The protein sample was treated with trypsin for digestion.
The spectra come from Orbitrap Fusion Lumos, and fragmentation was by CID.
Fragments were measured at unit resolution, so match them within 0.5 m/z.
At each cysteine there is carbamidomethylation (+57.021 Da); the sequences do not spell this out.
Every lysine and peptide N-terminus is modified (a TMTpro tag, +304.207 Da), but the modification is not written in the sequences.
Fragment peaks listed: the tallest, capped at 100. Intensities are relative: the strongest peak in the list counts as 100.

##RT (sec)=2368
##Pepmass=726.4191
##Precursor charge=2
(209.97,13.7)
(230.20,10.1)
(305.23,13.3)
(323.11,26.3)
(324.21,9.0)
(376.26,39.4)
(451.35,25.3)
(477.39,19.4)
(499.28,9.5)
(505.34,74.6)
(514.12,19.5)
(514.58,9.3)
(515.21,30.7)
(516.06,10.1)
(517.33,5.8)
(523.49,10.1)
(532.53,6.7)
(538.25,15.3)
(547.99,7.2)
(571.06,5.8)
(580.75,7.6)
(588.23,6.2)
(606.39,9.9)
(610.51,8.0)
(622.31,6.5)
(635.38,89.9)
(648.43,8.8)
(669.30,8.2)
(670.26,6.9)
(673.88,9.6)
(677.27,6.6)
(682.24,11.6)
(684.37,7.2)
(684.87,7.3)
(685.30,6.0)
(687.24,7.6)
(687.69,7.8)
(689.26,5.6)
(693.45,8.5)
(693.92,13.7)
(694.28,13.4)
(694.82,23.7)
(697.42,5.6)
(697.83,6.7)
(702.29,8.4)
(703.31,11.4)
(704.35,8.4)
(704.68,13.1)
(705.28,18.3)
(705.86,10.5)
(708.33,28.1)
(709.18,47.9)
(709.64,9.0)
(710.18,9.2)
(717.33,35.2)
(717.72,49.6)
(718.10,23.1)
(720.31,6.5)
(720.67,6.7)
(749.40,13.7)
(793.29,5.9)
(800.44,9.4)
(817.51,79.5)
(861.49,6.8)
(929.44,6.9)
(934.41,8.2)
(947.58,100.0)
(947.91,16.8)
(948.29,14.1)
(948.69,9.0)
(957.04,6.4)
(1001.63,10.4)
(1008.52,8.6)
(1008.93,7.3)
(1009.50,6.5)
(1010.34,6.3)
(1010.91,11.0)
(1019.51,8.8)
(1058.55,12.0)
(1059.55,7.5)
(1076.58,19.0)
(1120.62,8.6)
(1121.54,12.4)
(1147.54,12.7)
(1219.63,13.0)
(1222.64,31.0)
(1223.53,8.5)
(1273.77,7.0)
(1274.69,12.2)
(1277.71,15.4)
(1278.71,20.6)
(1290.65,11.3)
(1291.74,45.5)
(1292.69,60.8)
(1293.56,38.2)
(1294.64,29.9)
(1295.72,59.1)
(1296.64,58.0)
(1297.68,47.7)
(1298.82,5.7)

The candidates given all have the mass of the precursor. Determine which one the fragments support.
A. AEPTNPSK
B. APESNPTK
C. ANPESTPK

A, sequence AEPTNPSK.

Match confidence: almost certain
Peak annotations: 376.26 [b1] | 451.35 [y1] | 477.39 [a2] | 505.34 [b2] | 538.25 [y2] | 635.38 [y3] | 703.31 [b4] | 717.72 [prec-H2O++] | 749.40 [y4] | 800.44 [b5-NH3] | 817.51 [b5] | 947.58 [y6] | 1001.63 [b7] | 1076.58 [y7]